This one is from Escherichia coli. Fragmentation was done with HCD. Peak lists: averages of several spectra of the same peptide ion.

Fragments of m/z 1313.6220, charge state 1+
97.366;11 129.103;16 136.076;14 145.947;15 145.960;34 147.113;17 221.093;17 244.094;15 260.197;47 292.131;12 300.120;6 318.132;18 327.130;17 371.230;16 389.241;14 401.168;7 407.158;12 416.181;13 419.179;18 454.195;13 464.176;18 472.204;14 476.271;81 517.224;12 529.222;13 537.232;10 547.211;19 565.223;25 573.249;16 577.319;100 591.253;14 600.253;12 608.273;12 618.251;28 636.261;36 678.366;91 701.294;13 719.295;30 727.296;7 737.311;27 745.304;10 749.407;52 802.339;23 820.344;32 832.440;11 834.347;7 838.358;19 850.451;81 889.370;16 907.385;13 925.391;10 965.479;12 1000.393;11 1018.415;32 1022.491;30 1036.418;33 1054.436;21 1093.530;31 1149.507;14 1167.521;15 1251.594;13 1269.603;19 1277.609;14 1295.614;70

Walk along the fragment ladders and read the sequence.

The 1+ precursor at m/z 1313.6220 corresponds to a neutral mass of 1312.615 Da.

Start at 19.018 (water plus a proton) and follow the y series from the C-terminus:
y1 147.113: +128.095 = K
y2 260.197: +113.084 = L/I
y3 389.241: +129.044 = E
y4 476.271: +87.030 = S
y5 577.319: +101.048 = T
y6 678.366: +101.047 = T
y7 749.407: +71.041 = A
y8 850.451: +101.044 = T
y9 965.479: +115.028 = D
y10 1022.491: +57.012 = G
y11 1093.530: +71.039 = A
How far from the last y ion to MH+? 220.09 = a mass that would fit G + Y

b series read N-terminus first; origin at a proton (1.007):
b2 221.093: +220.086 = a mass that would fit G + Y
b3 292.131: +71.038 = A
b5 464.176: +172.045 = a mass that would fit D + G
b6 565.223: +101.047 = T
b7 636.261: +71.038 = A
b8 737.311: +101.050 = T
b9 838.358: +101.047 = T
b10 925.391: +87.033 = S
b11 1054.436: +129.045 = E
b12 1167.521: +113.085 = L/I
From the last b ion up to MH+ less water: 128.09 = K

Together the steps give (220.086 Da)AGDTATTSELK, with each open stretch written as its mass. Each L may be isoleucine.

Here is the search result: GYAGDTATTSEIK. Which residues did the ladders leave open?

Gap 220.086 -> GY (220.085)
Whole peptide: calculated 1312.615 Da, measured 1312.615.

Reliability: confident, 99%
Assigned peaks:
y5 577.319
y6 678.366
y8 850.451
y4 476.271
parent-H2O 1295.614
y7 749.407
y2 260.197
b7 636.261
b11-H2O 1036.418
b9-H2O 820.344
y11 1093.530
y10 1022.491
b8-H2O 719.295
b7-H2O 618.251
b8 737.311
b6 565.223
b11 1054.436
b9 838.358
b6-H2O 547.211
b5 464.176
TTSE internal 419.179
TSE internal 318.132
b2 221.093
y1 147.113
y3-H2O 371.230
y1-H2O 129.103
AGD internal 244.094
b12 1167.521
y3 389.241
b12-H2O 1149.507
imm Y 136.076
b10-H2O 907.385
b3 292.131
y9 965.479
a7 608.273
YAGD internal 407.158
y8-H2O 832.440
b10 925.391
a6 537.232
TSE-H2O internal 300.120